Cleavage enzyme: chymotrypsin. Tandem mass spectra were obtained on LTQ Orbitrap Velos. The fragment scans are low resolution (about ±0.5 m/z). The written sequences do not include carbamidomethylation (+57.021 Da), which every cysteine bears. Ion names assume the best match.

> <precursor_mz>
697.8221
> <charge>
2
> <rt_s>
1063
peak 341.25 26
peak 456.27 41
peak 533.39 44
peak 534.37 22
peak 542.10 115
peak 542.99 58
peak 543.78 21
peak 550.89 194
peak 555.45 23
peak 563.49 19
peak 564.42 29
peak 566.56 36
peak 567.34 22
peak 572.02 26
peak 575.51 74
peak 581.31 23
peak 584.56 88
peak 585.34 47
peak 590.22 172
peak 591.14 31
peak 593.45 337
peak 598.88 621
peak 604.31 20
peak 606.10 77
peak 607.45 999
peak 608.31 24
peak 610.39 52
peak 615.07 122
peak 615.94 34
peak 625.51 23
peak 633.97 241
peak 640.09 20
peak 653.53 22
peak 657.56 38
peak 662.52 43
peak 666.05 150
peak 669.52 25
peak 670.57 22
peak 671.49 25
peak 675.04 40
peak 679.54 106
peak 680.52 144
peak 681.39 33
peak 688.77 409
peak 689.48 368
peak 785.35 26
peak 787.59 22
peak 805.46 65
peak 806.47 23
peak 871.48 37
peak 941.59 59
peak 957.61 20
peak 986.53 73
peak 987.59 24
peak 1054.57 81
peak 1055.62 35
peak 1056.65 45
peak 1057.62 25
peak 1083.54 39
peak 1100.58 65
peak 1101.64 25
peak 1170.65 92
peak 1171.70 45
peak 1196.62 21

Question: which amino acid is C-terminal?
Tyrosine, symbol Y.

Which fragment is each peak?
671.49: y5+ | 785.35: y6+ +N | 941.59: y7+ +R | 1054.57: y8+ +L | 633.97: y10++ +PD | 341.25: b4+ | 610.39: b6+ +LR | 871.48: b8+ +NM(ox) | 986.53: b9+ +D | 1100.58: b10+ +N | 550.89: b10++ | 607.45: b11++ +L | 593.45: b6-NH3+ | 1083.54: b10-NH3+ | 1196.62: b11-NH3+ | 688.77: precursor-H2O++ | 987.59: b9+ isotope | 1055.62: y8+ isotope | 1101.64: b10+ isotope

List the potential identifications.
* AGPDLRNM(ox)DNLY 99%

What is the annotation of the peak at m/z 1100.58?
m/z 1100.58 is due to b10+, that is, the first 10 residues (AGPDLRNMDN), charge 1+.